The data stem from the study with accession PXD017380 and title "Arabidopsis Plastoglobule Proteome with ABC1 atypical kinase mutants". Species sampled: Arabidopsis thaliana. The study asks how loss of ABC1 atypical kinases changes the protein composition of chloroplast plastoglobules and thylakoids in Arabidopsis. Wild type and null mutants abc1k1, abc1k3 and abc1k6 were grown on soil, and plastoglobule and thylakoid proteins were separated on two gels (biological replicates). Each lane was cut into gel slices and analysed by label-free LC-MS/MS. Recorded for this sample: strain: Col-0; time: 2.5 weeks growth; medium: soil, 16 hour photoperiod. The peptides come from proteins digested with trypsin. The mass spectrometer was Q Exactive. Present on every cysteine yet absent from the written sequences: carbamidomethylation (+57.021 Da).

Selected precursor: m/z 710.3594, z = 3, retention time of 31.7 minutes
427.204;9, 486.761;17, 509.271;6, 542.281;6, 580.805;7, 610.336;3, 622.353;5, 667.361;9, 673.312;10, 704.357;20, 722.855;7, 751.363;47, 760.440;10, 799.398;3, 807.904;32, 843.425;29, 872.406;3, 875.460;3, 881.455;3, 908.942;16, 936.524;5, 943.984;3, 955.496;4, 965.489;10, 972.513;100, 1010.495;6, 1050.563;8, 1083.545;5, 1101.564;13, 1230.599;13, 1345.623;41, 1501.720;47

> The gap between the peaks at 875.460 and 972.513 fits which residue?
Taking the difference yields 97.053, in agreement with proline (P), residue mass 97.053.

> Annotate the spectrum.
427.204 → b4-NH3
486.761 → y8²⁺
542.281 → y9-H2O²⁺
610.336 → b6-H2O
667.361 → b7-H2O
673.312 → y11²⁺
704.357 → p-H2O³⁺
722.855 → y12²⁺
751.363 → y13²⁺
760.440 → y6
799.398 → y14-NH3²⁺
807.904 → y14²⁺
843.425 → y15²⁺
875.460 → y7
881.455 → b9-H2O
908.942 → y16²⁺
955.496 → y8-NH3
965.489 → y17²⁺
972.513 → y8
1010.495 → b10-H2O
1083.545 → y9-H2O
1101.564 → y9
1230.599 → y10
1345.623 → y11
1501.720 → y13

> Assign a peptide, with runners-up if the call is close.
QAIMAIGVDEEPDNKTLER - very high

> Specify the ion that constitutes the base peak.
At m/z 972.513: y8, corresponding to the last 8 residues (PDNKTLER), charge 1+.